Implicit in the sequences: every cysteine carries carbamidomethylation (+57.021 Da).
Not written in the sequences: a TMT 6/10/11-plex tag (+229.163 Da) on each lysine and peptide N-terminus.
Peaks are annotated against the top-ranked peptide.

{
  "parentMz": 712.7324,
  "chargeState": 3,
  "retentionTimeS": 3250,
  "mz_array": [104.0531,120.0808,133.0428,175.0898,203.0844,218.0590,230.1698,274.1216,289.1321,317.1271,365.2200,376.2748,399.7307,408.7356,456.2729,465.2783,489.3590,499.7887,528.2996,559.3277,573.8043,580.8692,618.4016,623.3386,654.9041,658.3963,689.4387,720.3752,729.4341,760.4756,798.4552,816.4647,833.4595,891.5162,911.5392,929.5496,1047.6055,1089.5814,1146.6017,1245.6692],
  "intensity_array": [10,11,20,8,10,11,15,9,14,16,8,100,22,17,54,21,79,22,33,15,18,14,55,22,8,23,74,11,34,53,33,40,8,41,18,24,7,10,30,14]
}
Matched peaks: 376.2748: y1; 489.3590: y2; 618.4016: y3; 689.4387: y4; 760.4756: y5; 891.5162: y6; 1047.6055: y8; 559.3277: b3; 658.3963: b4; 729.4341: b5; 816.4647: b6; 929.5496: b7; 1089.5814: b8; 1146.6017: b9; 1245.6692: b10; 798.4552: b6-H2O; 911.5392: b7-H2O; 175.0898: internal MA-CO; 203.0844: internal MA; 218.0590: internal CG; 274.1216: internal LC; 317.1271: internal CGV; 104.0531: immonium M; 133.0428: immonium C(cam); 230.1698: intact tag
Peptide matches:
1. SLEVASLCGVMAAELK (prob. 0.99)
PTMs: only the fixed ones | Elemental formula: C87[13C]8H164N20[15N]2O28S2 | Monoisotopic mass: 2135.1736 Da | Precursor error: +0.8 ppm | Intensity explained: 73% | Bond coverage: 13 of 15 | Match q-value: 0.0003 | Source protein: Ribonuclease Y (rny, A0A6P1ZJR1) | Order not fixed by the main ion series: S1-E3

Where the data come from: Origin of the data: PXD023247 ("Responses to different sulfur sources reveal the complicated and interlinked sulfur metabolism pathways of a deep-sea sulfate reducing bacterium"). Source species: Oceanidesulfovibrio marinus. Recorded for this sample: run type: fraction series; strain: CS1; material: cells. Digested with trypsin. The spectra come from Q Exactive Plus, and fragmentation was by HCD.